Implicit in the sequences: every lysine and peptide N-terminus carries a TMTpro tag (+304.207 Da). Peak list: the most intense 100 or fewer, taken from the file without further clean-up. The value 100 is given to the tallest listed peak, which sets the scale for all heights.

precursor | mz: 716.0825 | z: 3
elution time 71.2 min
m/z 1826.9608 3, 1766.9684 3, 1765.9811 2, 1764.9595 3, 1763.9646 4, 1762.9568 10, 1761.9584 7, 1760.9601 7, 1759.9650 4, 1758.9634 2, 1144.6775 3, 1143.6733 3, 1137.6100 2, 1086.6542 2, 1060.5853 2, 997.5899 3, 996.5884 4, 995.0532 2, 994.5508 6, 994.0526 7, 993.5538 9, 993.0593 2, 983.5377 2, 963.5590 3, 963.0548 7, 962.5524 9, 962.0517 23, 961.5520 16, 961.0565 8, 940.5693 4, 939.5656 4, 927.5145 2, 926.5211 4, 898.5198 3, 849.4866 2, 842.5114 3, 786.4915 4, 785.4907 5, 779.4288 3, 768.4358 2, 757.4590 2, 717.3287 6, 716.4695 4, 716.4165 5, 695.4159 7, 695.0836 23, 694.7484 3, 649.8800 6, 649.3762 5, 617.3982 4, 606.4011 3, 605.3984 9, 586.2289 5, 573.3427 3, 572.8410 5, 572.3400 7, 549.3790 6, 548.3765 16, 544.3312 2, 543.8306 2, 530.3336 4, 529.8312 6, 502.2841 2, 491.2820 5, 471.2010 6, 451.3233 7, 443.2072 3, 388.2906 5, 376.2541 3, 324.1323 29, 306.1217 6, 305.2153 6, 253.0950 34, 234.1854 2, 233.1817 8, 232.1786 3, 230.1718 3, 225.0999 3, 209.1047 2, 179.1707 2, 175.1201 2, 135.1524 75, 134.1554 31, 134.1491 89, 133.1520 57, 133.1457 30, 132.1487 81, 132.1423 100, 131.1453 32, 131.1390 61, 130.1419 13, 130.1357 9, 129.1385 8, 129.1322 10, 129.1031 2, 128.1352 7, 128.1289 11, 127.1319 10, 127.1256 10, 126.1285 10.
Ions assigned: 451.32 = y1 +K; 548.38 = y2 +P; 605.40 = y3 +G; 849.49 = y5 +PM[+15.9949]; 502.28 = y7^2+ +PG; 1060.59 = y8 +G; 376.25 = b1 +A; 491.28 = b2 +D; 1086.65 = b4 +KY; 543.83 = b4^2+; 1143.67 = b5 +G; 572.34 = b5^2+; 649.38 = b7^2+ +PG; 785.49 = y5-CH4SO; 842.51 = y6-CH4SO; 939.57 = y7-CH4SO; 996.59 = y8-CH4SO; 694.75 = p-CH4SO^3+; 305.22 = tag ion; 126.13 = reporter ion; 127.13 = reporter ion; 127.13 = reporter ion; 128.13 = reporter ion; 128.14 = reporter ion; 129.13 = reporter ion; 129.14 = reporter ion; 130.14 = reporter ion; 130.14 = reporter ion; 131.14 = reporter ion; 131.15 = reporter ion; 132.14 = reporter ion; 132.15 = reporter ion; 133.15 = reporter ion; 133.15 = reporter ion; 134.15 = reporter ion; 134.16 = reporter ion; 135.15 = reporter ion; 544.33 = b4^2+ 13C; 549.38 = y2 13C; 572.84 = b5^2+ 13C; 573.34 = b5^2+ 13C2; 606.40 = y3 13C; 649.88 = b7^2+ 13C; 786.49 = y5-CH4SO 13C; 940.57 = y7-CH4SO 13C; 997.59 = y8-CH4SO 13C; 1144.68 = b5 13C
Leading candidate: ADKYGPGPM[+15.9949]GPK
P(correct): 0.99
Calculated monoisotopic mass: 2145.2074 Da | Precursor error: +8.5 ppm | Matched intensity: 70% | Cleavages seen: 8 of 11 | Protein match: Protein bassoon (Bsn, O88737) | Species: Mus musculus | Precursor neutral mass: 2145.226 Da | Residues whose order the peaks leave open: K3-Y4, P6-G7, P8-M9

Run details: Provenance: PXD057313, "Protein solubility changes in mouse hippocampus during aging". Sample: Mus musculus. The sample: run type: fraction series; material: hippocampus; fraction: 12. Proteolysis: trypsin. Instrument: Orbitrap Exploris 480 (fragmentation by HCD).